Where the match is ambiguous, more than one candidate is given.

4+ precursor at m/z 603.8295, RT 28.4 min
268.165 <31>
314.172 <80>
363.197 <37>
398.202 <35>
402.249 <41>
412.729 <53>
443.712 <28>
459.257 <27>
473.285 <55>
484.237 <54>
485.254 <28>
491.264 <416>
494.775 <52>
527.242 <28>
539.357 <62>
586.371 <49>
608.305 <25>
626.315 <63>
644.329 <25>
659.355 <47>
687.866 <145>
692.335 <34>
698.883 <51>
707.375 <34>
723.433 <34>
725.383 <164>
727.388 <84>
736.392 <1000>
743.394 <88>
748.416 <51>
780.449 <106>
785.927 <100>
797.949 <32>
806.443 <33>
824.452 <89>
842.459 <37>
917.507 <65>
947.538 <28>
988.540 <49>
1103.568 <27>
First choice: VVDLGSATVVPGLTDAHGHLAGLGR
Confidence: confident
Also possible: none found
Theoretical neutral mass: 2411.2921 Da; Precursor error: -1.3 ppm; Explained intensity: 81%; Cleavages seen: 14 of 24; Order not fixed by the main ion series: V1-D3, L4-T8, L13-T14, G22-R25
Ion assignments: y4 = 402.249; y5 = 473.285; y6 = 586.371; y7 = 723.433; y8 = 780.449; y9 = 917.507; y9^2 = 459.257; y10 = 988.540; y10^2 = 494.775; y11 = 1103.568; y13^2 = 659.355; y14^2 = 687.866; y15^2 = 736.392; y15^3 = 491.264; y16^2 = 785.927; b3 = 314.172; b8 = 743.394; b9 = 842.459; y15-H2O^2 = 727.388; b8-H2O = 725.383; b9-H2O = 824.452; internal PGL = 268.165; internal PGLTD = 484.237

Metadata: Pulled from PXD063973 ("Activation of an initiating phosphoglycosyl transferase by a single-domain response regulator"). Sample species: Myxococcus xanthus DK 1622. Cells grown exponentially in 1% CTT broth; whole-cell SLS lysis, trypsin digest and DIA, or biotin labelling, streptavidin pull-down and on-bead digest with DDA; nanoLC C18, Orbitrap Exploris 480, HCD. Sample conditions: strain: DK1622 background; material: cells. The peptides come from proteins digested with trypsin. MS/MS on Orbitrap Exploris 480, fragmentation by HCD.